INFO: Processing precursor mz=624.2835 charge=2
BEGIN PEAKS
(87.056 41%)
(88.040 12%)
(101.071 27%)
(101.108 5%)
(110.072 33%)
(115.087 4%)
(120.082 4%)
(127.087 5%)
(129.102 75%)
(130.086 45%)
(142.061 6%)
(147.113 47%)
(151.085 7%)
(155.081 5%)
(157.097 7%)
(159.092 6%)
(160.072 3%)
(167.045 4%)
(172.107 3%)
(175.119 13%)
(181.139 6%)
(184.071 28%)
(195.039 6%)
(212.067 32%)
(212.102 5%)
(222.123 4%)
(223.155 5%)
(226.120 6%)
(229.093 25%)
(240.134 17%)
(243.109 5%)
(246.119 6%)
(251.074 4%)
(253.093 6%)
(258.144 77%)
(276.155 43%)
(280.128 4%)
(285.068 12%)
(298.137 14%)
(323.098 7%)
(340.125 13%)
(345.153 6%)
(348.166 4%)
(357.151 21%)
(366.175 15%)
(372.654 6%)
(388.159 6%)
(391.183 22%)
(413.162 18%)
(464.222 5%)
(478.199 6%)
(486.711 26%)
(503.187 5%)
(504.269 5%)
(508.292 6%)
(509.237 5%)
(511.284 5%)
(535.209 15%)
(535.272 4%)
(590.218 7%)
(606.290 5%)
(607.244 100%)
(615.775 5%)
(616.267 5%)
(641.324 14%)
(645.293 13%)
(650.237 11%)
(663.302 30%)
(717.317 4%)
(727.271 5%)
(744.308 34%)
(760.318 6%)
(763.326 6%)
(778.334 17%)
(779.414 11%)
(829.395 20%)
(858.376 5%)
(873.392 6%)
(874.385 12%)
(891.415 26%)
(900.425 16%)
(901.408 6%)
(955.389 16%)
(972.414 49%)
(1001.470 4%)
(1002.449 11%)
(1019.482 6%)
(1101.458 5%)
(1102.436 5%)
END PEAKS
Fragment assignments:
mz,ion
147.113,y_1+
276.155,y_2+
391.183,y_3+
504.269,y_4+
641.324,y_5+
778.334,y_6+
891.415,y_7+
1019.482,y_8+
229.093,b_2+
357.151,b_3+
607.244,b_5+
744.308,b_6+
372.654,b_6++
972.414,b_8+
486.711,b_8++
1101.458,b_9+
129.102,y_1-H2O+
130.086,y_1-NH3+
258.144,y_2-H2O+
760.318,y_6-H2O+
874.385,y_7-NH3+
1001.470,y_8-H2O+
1002.449,y_8-NH3+
212.067,b_2-NH3+
340.125,b_3-NH3+
590.218,b_5-NH3+
727.271,b_6-NH3+
955.389,b_8-NH3+
478.199,b_8-NH3++
87.056,a_1+
615.775,prec-NH3++
243.109,internal-NQ
366.175,internal-HID
388.159,internal-ID[Cation:Na]H
503.187,internal-D[Cation:Na]HID
88.040,imm D
101.071,imm Q
101.108,imm K
110.072,imm H
Possible peptides:
#1 NNQIDHIDEK and a sodium ion in place of a proton (+21.982 Da), position not fixed by the fragments [90%]
Protein: Lumican (LUM, P51884)
Location: 75-84
Neutral mass: 1246.552 Da

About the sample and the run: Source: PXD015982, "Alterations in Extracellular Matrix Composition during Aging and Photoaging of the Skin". The sample was taken from Homo sapiens. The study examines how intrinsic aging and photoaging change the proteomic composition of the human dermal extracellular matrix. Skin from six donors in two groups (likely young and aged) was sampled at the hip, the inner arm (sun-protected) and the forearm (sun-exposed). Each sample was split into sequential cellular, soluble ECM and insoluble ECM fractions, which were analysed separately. Recorded for this sample: material: skin, forearm (sun-exposed). Protease used: trypsin. Measurements were performed with LTQ Orbitrap Velos as the instrument.